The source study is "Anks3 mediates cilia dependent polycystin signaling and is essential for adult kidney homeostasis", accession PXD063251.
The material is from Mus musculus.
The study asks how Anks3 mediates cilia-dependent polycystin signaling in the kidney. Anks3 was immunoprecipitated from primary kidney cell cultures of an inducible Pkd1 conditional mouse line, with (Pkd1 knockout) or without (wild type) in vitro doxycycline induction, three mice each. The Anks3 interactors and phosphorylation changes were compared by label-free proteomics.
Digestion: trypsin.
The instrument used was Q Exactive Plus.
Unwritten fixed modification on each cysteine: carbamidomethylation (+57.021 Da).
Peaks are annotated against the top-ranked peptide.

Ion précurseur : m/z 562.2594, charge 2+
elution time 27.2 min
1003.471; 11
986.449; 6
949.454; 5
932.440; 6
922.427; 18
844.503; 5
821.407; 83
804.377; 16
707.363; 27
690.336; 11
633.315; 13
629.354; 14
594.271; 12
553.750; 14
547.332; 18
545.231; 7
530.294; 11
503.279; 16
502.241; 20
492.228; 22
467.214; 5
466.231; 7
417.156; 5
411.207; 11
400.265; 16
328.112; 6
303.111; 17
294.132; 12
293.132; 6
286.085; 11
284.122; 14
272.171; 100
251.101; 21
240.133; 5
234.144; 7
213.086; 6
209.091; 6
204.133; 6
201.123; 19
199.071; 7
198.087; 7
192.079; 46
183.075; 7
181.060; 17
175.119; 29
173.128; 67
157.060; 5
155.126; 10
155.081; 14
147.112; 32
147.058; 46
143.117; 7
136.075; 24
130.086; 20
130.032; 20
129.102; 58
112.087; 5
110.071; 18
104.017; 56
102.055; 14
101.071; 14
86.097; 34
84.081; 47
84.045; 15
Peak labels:
y1-H2O	129.102
K-NH3 immonium	84.081
L/I immonium	86.097
y1	147.112
y1-NH3	130.086
E-H2O immonium	84.045
a1	102.055
prec-NH3++	553.750
y6	594.271
y2	234.144
b2-H2O	199.071
b3-H2O	328.112
b4	417.156
Candidate: ESEALDSASSK
Reliability: probable
Alternative assignments: none found
Molecular formula: C44H74N12O22
Calculated mass: 1122.5041 Da
Share of listed intensity explained: 22%
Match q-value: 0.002
Protein: Ataxin-1-like (Atxn1l, P0C7T6)
Position in protein: 281-291
Species: Mus musculus
Neutral mass: 1122.504 Da